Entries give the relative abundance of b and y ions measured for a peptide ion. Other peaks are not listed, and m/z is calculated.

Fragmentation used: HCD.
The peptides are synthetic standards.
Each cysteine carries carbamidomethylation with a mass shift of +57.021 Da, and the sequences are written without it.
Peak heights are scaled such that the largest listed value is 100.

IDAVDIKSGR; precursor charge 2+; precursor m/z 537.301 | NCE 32
175.119 / 24 (y1); 229.118 / 52 (b2); 232.140 / 5 (y2); 280.679 / 5 (y5^2+)
300.155 / 47 (b3); 319.172 / 20 (y3); 338.193 / 12 (y6^2+); 387.727 / 14 (y7^2+)
399.224 / 5 (b4); 423.246 / 42 (y8^2+); 447.267 / 34 (y4); 480.759 / 40 (y9^2+)
514.251 / 9 (b5); 560.352 / 44 (y5); 675.378 / 100 (y6); 774.447 / 29 (y7)
845.484 / 44 (y8); 960.511 / 41 (y9)

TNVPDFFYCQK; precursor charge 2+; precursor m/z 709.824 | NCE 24
216.098 / 89 (b2); 315.166 / 28 (b3); 435.202 / 4 (y3); 552.745 / 24 (y8^2+)
598.265 / 5 (y4); 602.279 / 11 (y9^2+); 745.334 / 5 (y5); 892.402 / 5 (y6)
1007.429 / 6 (y7); 1104.482 / 100 (y8); 1203.550 / 6 (y9)

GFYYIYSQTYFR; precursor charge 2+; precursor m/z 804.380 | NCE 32
175.119 / 10 (y1); 205.097 / 12 (b2); 322.187 / 7 (y2); 368.160 / 57 (b3)
485.251 / 7 (y3); 531.224 / 9 (b4); 586.298 / 10 (y4); 644.308 / 2 (b5)
714.357 / 9 (y5); 801.389 / 41 (y6); 964.452 / 100 (y7); 1077.536 / 49 (y8)
1240.600 / 29 (y9); 1403.663 / 6 (y10)

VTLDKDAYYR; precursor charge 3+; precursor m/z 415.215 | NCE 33
175.119 / 65 (y1); 201.123 / 23 (b2); 338.182 / 14 (y2); 408.206 / 20 (y6^2+)
465.719 / 26 (y7^2+); 501.246 / 24 (y3); 522.261 / 17 (y8^2+); 572.283 / 80 (y4)
572.785 / 17 (y9^2+); 672.356 / 3 (b6); 687.310 / 100 (y5); 815.405 / 39 (y6)
930.432 / 69 (y7); 1043.516 / 4 (y8)

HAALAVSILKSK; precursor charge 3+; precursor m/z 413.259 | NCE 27
147.113 / 3 (y1); 209.103 / 12 (b2); 232.634 / 2 (b5^2+); 234.145 / 11 (y2)
238.166 / 2 (y4^2+); 280.140 / 9 (b3); 282.169 / 1 (b6^2+); 294.708 / 5 (y5^2+)
325.685 / 5 (b7^2+); 338.224 / 19 (y6^2+); 362.240 / 16 (y3); 387.758 / 5 (y7^2+)
393.224 / 25 (b4); 423.276 / 2 (y8^2+); 464.262 / 100 (b5); 475.324 / 47 (y4)
479.818 / 1 (y9^2+); 515.337 / 1 (y10^2+); 546.332 / 1 (b11^2+); 550.856 / 1 (y11^2+)
563.330 / 23 (b6); 588.408 / 19 (y5); 650.362 / 13 (b7); 675.440 / 62 (y6)
763.446 / 2 (b8); 774.508 / 6 (y7); 845.545 / 2 (y8)

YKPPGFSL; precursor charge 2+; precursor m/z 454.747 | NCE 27
132.102 / 15 (y1); 219.134 / 23 (y2); 292.166 / 23 (b2); 366.202 / 1 (y3)
389.200 / 3 (b7^2+); 520.277 / 7 (y5); 543.293 / 2 (b5); 617.329 / 100 (y6)
690.361 / 11 (b6); 745.424 / 15 (y7); 777.393 / 11 (b7)

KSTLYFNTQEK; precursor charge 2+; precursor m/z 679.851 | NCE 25
216.134 / 20 (b2); 430.266 / 20 (b4); 593.329 / 20 (b5); 619.305 / 20 (y5)
766.373 / 60 (y6); 929.436 / 80 (y7); 1042.520 / 40 (y8); 1143.568 / 60 (y9)
1212.589 / 40 (b10); 1230.600 / 100 (y10)

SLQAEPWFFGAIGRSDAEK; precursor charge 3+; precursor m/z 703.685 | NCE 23
201.123 / 20 (b2); 329.182 / 18 (b3); 347.193 / 2 (y3); 400.219 / 11 (b4)
502.262 / 2 (y10^2+); 529.262 / 17 (b5); 575.796 / 4 (y11^2+); 649.330 / 4 (y12^2+)
742.370 / 2 (y13^2+); 790.896 / 100 (y14^2+); 824.418 / 2 (b15^2+); 855.418 / 29 (y15^2+)
881.931 / 1 (b16^2+); 890.936 / 77 (y16^2+); 954.966 / 46 (y17^2+)

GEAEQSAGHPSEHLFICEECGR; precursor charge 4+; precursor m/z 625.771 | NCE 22
187.071 / 19 (b2); 258.108 / 5 (b3); 387.151 / 2 (b4); 462.189 / 1 (y7^2+)
609.935 / 2 (y15^3+); 633.614 / 3 (y16^3+); 650.256 / 2 (y5); 662.625 / 12 (y17^3+)
705.311 / 19 (y18^3+); 748.325 / 24 (y19^3+); 772.004 / 100 (y20^3+); 789.353 / 1 (b15^2+)
810.287 / 4 (y6); 817.359 / 4 (y13^2+); 914.399 / 1 (y15^2+); 923.371 / 2 (y7)
993.433 / 2 (y17^2+); 1070.439 / 2 (y8)